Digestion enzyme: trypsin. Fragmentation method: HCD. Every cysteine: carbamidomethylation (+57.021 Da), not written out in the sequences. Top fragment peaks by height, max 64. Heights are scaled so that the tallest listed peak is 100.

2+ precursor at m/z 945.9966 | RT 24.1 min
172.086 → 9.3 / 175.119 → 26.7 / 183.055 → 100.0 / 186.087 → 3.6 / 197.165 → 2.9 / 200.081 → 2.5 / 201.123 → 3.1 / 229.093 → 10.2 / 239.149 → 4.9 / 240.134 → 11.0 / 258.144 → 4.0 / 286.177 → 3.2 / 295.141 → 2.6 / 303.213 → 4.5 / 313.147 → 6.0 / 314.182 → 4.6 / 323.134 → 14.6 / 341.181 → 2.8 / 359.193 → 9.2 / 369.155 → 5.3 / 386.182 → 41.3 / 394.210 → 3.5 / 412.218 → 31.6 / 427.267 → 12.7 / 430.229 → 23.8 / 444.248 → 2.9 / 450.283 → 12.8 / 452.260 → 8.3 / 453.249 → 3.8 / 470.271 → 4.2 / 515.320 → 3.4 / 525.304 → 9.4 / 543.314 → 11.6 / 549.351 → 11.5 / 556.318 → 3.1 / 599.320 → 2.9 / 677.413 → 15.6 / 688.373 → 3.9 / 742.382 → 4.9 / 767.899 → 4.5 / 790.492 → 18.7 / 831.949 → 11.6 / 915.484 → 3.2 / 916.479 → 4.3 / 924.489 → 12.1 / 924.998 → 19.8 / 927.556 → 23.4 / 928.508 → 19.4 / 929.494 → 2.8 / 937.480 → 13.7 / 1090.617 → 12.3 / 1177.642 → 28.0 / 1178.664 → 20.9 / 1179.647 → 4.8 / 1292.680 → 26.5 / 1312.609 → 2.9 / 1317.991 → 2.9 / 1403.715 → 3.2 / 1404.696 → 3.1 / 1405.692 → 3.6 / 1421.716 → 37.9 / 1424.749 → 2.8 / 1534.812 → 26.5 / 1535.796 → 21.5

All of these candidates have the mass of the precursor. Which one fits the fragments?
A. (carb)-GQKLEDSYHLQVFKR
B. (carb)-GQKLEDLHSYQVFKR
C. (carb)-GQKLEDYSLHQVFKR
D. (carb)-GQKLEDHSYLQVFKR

A, sequence (carb)-GQKLEDSYHLQVFKR. In terms of matched b and y ions, the counts are 17 for A, 14 for B, 15 for C and 15 for D.

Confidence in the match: 99%
Fragment matches: 1421.716 y11; 1177.642 y9; 175.119 y1; 1292.680 y10; 1534.812 y12; 927.556 y7; 790.492 y6; 677.413 y5; 937.480 p-NH3²⁺; 450.283 y3; 1090.617 y8; 831.949 y13²⁺; 549.351 y4; 229.093 b2; 452.260 b4-H2O; 767.899 y12²⁺; 303.213 y2; 470.271 b4; 453.249 b4-NH3; 1405.692 y11-NH3 M+1; 1403.715 y11-H2O; 1404.696 y11-NH3; 599.320 b5